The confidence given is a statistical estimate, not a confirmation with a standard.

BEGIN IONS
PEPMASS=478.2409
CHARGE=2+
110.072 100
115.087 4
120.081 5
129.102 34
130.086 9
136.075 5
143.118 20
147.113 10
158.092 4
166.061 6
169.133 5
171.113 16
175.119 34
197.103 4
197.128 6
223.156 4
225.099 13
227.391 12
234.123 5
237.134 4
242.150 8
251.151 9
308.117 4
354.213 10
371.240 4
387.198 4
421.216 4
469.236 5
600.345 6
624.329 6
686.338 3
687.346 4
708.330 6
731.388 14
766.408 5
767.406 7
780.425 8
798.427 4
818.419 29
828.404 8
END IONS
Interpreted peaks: 175.119 [y1 +R], 371.240 [y3 +PV], 600.345 [y5 +QT], 731.388 [y6 +M], 818.419 [y7 +S], 225.099 [b2 +HS], 158.092 [y1-NH3], 354.213 [y3-NH3], 197.103 [a2], 469.236 [precursor-H2O^2], 169.133 [internal PV-CO], 197.128 [internal PV], 110.072 [Imm-H]
Call: HSMQTPVR (99%)
PTMs: none
Chemical formula: C39H66N14O12S
Intensity explained: 52%
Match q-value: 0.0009
Order taken from the database: Q4-T5, P6-V7

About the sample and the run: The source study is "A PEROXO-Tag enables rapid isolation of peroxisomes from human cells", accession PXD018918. The sample analysed here came from Homo sapiens. Sample details: strain: HEK293T; material: whole-cell lysate; extract: none (whole-cell digest); pool: Control-PEROXO and HA-PEROXO cells combined, high pH fractionated. Digestion enzyme: trypsin. Recorded on Q Exactive HF-X.